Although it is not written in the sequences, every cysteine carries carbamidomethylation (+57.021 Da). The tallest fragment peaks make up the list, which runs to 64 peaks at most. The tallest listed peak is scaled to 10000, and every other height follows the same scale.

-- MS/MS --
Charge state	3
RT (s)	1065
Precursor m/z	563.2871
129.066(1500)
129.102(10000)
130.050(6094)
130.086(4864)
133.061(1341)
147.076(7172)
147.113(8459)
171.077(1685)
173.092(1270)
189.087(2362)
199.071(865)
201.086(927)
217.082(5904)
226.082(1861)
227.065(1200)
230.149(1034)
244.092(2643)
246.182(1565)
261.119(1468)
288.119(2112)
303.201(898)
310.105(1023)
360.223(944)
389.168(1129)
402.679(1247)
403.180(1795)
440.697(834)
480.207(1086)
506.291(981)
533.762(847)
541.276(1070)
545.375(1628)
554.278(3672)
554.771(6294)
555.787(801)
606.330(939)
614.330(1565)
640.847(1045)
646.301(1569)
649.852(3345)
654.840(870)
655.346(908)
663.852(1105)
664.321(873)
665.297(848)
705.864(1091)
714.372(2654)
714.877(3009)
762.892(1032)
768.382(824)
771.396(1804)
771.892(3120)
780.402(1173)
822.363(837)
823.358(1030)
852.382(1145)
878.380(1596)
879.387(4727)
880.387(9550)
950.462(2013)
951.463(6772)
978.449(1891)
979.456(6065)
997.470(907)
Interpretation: TDATKEKPKEVAENQ (prob. 0.99)
Mass error: -1.8 ppm
Matched intensity: 34%
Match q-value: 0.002
Taxon: Homo sapiens
Order not shown by the fragments: T1-D2, K5-E6, K7-V11
Peaks accounted for: y(1) = 147.08, y(2) = 261.12, b(2) = 217.08, b(3) = 288.12, b(4) = 389.17, b(6) = 646.30, b(11)²⁺ = 614.33, b(12)²⁺ = 649.85, b(13)²⁺ = 714.37, b(14)²⁺ = 771.40, y(1)-H2O = 129.07, y(1)-NH3 = 130.05, y(2)-NH3 = 244.09, b(2)-H2O = 199.07, b(10)-H2O²⁺ = 555.79, b(12)-H2O²⁺ = 640.85, b(13)-NH3²⁺ = 705.86, a(2) = 189.09, b(13)²⁺ M+1 = 714.88, b(14)²⁺ M+1 = 771.89

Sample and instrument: Organism(s): Homo sapiens. The sample: strain: BT245; material: cells; genotype: H3K27M knockout (mutant H3F3A allele disrupted); health: diffuse midline glioma, H3K27-altered; treatment: untreated; medium: tumour stem medium; extract: HLA class I immunoprecipitation (W6/32). Note that the peptides were measured with no protease digestion. Run on Orbitrap Exploris 480, fragmented with HCD.